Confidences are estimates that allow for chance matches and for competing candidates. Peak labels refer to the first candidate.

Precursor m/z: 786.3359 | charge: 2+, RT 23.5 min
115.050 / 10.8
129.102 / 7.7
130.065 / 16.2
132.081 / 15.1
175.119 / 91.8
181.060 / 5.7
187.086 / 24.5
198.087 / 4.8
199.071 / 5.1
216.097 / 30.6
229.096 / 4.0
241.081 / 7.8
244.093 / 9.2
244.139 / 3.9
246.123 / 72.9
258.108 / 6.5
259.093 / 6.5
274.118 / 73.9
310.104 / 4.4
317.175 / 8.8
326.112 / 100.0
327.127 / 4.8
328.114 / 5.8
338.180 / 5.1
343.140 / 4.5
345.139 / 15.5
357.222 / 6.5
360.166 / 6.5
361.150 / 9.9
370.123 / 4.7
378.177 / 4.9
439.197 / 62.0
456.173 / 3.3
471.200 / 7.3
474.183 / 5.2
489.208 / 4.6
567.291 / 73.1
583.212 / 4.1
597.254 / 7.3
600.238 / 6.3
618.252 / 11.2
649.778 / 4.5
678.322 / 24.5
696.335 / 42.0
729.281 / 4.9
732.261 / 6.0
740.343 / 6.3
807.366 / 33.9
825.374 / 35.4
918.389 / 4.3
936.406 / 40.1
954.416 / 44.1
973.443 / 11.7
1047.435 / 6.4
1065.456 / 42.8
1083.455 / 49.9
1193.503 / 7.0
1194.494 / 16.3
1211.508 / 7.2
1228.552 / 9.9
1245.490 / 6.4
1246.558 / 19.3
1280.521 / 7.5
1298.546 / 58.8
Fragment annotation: 175.119 is y1; 198.087 is internal-SQ-H2O; 216.097 is internal-SQ; 241.081 is internal-EE-H2O; 246.123 is a2; 258.108 is internal-QE; 259.093 is internal-EE; 274.118 is b2; 326.112 is y2; 327.127 is internal-SQE-H2O; 343.140 is b3-H2O; 345.139 is internal-SQE; 361.150 is b3; 439.197 is y3; 471.200 is b4-H2O; 474.183 is internal-SQEE; 489.208 is b4; 567.291 is y4; 597.254 is y9-H2O++; 600.238 is b5-H2O; 618.252 is b5; 649.778 is y10++; 678.322 is y5-H2O; 696.335 is y5; 729.281 is b6-H2O; 807.366 is y6-H2O; 825.374 is y6; 936.406 is y7-H2O; 954.416 is y7; 1065.456 is y8-H2O; 1083.455 is y8; 1193.503 is y9-H2O; 1194.494 is y9-NH3; 1211.508 is y9; 1228.552 is b10-H2O; 1246.558 is b10; 1298.546 is y10
Match: SWSQEEEEKLC[Trioxidation]R
Confidence: 90%
Lower-ranked matches: none in contention
Modifications: trioxidation on C11
Formula: C63H98N18O27S
Mass error: +0.2 ppm
Organism: Sordaria macrospora

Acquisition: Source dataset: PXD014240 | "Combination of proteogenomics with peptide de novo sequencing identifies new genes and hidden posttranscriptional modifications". The sample is from Sordaria macrospora. Sample details: strain: R19027 (wild type); genotype: wild type; genome: PRJNA391581; material: mycelium; time: 7 days; medium: BMM liquid medium; method: trypsin digestion, pH 8. Peptides were generated by digestion with trypsin.